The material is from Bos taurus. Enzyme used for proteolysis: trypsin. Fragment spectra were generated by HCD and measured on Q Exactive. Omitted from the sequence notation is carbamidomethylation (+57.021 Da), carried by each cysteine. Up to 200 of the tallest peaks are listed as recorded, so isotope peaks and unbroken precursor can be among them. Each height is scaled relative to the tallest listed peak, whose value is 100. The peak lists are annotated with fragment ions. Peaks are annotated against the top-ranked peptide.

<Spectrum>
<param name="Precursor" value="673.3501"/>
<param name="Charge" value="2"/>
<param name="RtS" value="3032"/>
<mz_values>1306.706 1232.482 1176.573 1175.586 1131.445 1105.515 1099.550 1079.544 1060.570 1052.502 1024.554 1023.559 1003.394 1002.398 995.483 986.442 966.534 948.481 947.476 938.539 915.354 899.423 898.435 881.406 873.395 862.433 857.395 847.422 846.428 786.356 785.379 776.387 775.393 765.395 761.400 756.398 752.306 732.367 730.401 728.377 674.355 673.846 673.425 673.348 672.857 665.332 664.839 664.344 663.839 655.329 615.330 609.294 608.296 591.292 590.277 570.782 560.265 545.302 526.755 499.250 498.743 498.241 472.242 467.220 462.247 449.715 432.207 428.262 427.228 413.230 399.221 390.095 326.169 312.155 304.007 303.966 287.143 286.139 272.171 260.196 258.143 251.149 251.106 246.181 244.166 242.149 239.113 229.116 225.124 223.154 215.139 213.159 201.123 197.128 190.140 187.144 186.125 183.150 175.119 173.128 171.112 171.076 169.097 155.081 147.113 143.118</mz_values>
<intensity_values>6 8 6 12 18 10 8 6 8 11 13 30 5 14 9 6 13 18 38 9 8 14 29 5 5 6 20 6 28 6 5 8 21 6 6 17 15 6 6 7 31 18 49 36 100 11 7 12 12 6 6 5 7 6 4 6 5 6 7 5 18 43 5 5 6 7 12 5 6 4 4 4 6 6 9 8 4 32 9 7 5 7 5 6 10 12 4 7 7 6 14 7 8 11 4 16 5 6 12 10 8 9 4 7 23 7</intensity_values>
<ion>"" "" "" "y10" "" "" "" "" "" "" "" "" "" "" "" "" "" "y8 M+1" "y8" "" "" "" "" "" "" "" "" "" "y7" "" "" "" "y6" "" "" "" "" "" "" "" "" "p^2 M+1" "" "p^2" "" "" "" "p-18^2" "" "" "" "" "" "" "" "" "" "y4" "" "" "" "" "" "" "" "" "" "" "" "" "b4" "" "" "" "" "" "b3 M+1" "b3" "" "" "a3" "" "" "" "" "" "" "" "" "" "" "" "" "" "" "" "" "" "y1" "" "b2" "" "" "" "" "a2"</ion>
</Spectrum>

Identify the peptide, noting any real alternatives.
VADLTATEQELR (confidence 99%)